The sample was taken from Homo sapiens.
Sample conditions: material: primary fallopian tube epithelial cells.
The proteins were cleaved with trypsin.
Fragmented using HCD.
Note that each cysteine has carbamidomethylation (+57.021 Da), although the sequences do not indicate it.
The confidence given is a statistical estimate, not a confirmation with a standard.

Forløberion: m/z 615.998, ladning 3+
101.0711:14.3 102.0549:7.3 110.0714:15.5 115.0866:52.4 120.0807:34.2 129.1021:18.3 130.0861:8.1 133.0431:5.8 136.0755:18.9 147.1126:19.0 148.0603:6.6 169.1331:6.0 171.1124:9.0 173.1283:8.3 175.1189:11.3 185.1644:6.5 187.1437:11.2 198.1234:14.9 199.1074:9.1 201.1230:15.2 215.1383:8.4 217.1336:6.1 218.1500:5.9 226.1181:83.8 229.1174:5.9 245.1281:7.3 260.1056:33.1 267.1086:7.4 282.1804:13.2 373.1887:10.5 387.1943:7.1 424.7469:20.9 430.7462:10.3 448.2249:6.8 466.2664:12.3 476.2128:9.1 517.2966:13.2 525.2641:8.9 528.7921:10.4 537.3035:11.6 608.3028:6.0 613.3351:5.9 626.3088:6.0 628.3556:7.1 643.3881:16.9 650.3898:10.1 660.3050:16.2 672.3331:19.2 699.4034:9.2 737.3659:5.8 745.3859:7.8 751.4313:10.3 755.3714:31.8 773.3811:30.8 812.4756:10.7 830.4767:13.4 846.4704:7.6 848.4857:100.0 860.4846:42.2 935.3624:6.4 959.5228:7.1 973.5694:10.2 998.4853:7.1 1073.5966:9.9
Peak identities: {"y1": 147.1126, "y2": 218.1500, "y4": 466.2664, "y6": 650.3898, "y7": 751.4313, "y8": 848.4857, "y8(2+)": 424.7469, "y10": 1073.5966, "y10(2+)": 537.3035, "b2": 245.1281, "b5": 476.2128, "b7": 672.3331, "b8": 773.3811, "b10": 998.4853, "y1-18": 129.1021, "y1-17": 130.0861, "y2-17": 201.1230, "y8-18": 830.4767, "y9-17": 959.5228, "y10-17(2+)": 528.7921, "y12-18(2+)": 628.3556, "b8-18": 755.3714, "a2": 217.1336, "a8": 745.3859, "int TP-28": 171.1124, "int LT-28": 187.1437, "int PQ-28": 198.1234, "int TP": 199.1074, "int LT": 215.1383, "int PQ": 226.1181, "int PSSGPV": 525.2641, "imm(Q)": 101.0711, "imm(F)": 120.0807}
Ranked matches: {"FPSSGPVTPQPTALTFAK": "99%"}
Modifications: none
Formula: C86H132N20O25
Intensity explained: 60%
From protein: Lipid droplet-regulating VLDL assembly factor AUP1 (AUP1, Q9Y679)
Protein's organism: Homo sapiens
Residues whose order the peaks leave open: F1-P2, S3-G5, P6-V7, P9-Q10, A13-L14, T15-F16